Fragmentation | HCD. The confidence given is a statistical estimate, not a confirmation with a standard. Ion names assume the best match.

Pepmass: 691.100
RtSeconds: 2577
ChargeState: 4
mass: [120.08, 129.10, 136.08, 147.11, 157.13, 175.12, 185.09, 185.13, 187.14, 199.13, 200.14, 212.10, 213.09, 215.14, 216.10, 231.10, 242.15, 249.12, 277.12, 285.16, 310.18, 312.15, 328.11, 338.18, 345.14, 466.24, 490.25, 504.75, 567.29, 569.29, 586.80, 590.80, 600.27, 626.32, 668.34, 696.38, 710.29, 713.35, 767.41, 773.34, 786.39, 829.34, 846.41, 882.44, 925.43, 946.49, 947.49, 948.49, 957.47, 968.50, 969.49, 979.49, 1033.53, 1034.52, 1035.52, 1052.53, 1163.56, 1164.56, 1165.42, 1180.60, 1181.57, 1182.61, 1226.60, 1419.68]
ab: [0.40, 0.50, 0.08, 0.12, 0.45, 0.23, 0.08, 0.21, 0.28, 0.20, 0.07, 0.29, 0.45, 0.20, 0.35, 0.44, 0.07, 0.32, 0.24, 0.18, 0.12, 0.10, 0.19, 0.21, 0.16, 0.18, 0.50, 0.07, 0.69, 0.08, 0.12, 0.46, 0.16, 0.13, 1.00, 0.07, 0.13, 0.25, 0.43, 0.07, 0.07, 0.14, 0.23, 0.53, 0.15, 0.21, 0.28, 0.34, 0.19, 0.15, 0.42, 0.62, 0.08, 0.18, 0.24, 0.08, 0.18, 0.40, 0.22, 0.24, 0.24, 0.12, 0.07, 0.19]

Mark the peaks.
175.12 (y1); 338.18 (y2); 466.24 (y3); 567.29 (y4); 668.34 (y5); 767.41 (y6); 882.44 (y7); 979.49 (y8); 490.25 (y8(2+)); 1419.68 (y12); 846.41 (y15(2+)); 1052.53 (y20(2+)); 185.13 (b2); 242.15 (b3); 957.47 (b11); 157.13 (a2); 285.16 (int NGI); 312.15 (int PDV); 328.11 (int PDD); 136.08 (imm. Y)

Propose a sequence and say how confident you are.
ALGDSLTAGNGIGSKPDDLPDVTTQYR (confidence 0.99)

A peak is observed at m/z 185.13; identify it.
Peak m/z 185.13 -> b2: the first 2 residues (AL), charge 1+.